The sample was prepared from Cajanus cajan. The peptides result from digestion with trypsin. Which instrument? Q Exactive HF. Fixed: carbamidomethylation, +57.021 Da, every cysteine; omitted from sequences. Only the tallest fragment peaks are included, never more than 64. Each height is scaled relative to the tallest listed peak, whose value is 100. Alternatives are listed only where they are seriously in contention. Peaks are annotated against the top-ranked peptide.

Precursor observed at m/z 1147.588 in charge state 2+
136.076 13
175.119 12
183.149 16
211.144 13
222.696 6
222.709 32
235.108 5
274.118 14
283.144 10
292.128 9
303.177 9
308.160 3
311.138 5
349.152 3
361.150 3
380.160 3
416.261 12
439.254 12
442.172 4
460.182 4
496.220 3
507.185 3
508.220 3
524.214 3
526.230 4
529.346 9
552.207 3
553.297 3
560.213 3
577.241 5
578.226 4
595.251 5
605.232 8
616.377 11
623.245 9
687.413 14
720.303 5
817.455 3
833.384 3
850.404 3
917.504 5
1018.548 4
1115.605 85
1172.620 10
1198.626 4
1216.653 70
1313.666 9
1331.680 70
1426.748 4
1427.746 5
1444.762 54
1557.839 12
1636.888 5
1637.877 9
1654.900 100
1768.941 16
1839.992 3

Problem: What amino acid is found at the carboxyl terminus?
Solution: R, that is, arginine.

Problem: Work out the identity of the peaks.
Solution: y1 (175.119) | y2 (303.177) | y3 (416.261) | y4 (529.346) | y5 (616.377) | y6 (687.413) | y8 (917.504) | y9 (1018.548) | y10 (1115.605) | y11 (1216.653) | y12 (1331.680) | y13 (1444.762) | y14 (1557.839) | y15 (1654.900) | y16 (1768.941) | y17 (1839.992) | b3 (292.128) | b5 (526.230) | b8 (850.404) | y12-H2O (1313.666) | y13-H2O (1426.748) | y13-NH3 (1427.746) | y15-H2O (1636.888) | y15-NH3 (1637.877) | b3-H2O (274.118) | b5-H2O (508.220) | b6-NH3 (623.245) | b7-NH3 (720.303) | b8-NH3 (833.384) | int(PI-CO) (183.149) | int(PI) (211.144) | int(SF) (235.108) | int(FY-CO) (283.144) | int(FY) (311.138) | int(YAN) (349.152) | int(PILD) (439.254) | int(FYAN) (496.220) | imm Y (136.076)

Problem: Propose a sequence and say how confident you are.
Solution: GSFYANPILDTPTTEASLIQR
Posterior probability: 0.99
Next best: none

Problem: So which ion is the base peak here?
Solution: mz=1654.900; ion=y15; description=the last 15 residues (PILDTPTTEASLIQR), charge 1+

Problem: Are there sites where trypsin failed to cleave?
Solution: None.

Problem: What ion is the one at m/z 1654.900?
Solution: m/z 1654.900 is labelled y15, which refers to the last 15 residues (PILDTPTTEASLIQR), charge 1+.

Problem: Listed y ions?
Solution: y1, y2, y3, y4, y5, y6, y8, y9, y10, y11, y12, y13, y14, y15, y16 and y17.